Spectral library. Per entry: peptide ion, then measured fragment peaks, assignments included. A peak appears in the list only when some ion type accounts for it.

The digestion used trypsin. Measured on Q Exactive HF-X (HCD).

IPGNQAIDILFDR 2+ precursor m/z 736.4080
[120.083:83](immonium F) [155.084:56](internal-PG) [175.121:151](y1) [183.152:108](a2) [211.147:71](b2)
[269.128:103](internal-PGN) [290.149:42](y2) [382.214:47](b4) [397.188:123](internal-PGNQ) [437.220:74](y3)
[468.226:82](internal-PGNQA) [550.305:104](y4) [581.312:78](b6) [663.392:162](y5) [671.353:144](y12-NH3^2)
[679.865:1000](y12^2) [727.894:52](prec-NH3^2) [778.419:212](y6) [809.425:50](b8) [891.505:207](y7)
[962.542:248](y8) [1090.602:83](y9) [1204.650:48](y10) [1261.669:212](y11) [1358.716:47](y12)
P(correct): 99%

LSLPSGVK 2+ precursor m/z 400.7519
[129.104:124](y1-H2O) [130.089:70](y1-NH3) [147.115:118](y1) [173.131:301](a2) [201.126:295](b2)
[244.151:57](y5^2) [296.200:82](b3-H2O) [300.694:63](y6^2) [303.206:65](y3) [341.186:135](internal-PSGV)
[390.239:95](y4) [487.293:1000](y5) [600.379:398](y6) [687.412:619](y7)
P(correct): 99%